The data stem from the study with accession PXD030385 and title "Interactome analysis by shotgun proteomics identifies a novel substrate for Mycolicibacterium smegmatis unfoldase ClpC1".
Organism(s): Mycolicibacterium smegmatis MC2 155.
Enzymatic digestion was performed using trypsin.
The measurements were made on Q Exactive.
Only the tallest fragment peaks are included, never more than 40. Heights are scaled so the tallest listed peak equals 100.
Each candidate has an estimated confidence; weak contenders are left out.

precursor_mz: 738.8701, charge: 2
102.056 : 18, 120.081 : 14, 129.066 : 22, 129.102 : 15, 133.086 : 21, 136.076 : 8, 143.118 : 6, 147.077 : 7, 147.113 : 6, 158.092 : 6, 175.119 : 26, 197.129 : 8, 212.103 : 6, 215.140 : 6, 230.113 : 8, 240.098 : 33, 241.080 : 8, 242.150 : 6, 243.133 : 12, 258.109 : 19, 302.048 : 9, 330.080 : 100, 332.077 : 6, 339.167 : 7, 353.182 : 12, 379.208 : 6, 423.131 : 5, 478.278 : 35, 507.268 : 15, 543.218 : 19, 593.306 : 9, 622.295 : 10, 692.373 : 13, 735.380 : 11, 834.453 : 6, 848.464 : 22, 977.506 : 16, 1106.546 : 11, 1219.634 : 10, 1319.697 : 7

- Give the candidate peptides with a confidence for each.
  EQLEEGVVDGFVR
How sure: 99%

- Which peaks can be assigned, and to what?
  175.119 y1 | 478.278 y4 | 593.306 y5 | 692.373 y6 | 848.464 y8 | 977.506 y9 | 1106.546 y10 | 1219.634 y11 | 258.109 b2 | 158.092 y1-NH3 | 240.098 b2-H2O | 241.080 b2-NH3 | 353.182 b3-H2O | 102.056 a1 | 230.113 a2 | 215.140 int(LE-CO) | 242.150 int(QL) | 243.133 int(LE) | 120.081 immonium F

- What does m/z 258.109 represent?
  Identity of m/z 258.109: b2 - the first 2 residues (EQ), charge 1+.

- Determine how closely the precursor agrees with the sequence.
  The computed m/z is 738.8701; the error is therefore 0.0 ppm.

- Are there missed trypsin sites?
  The peptide contains none.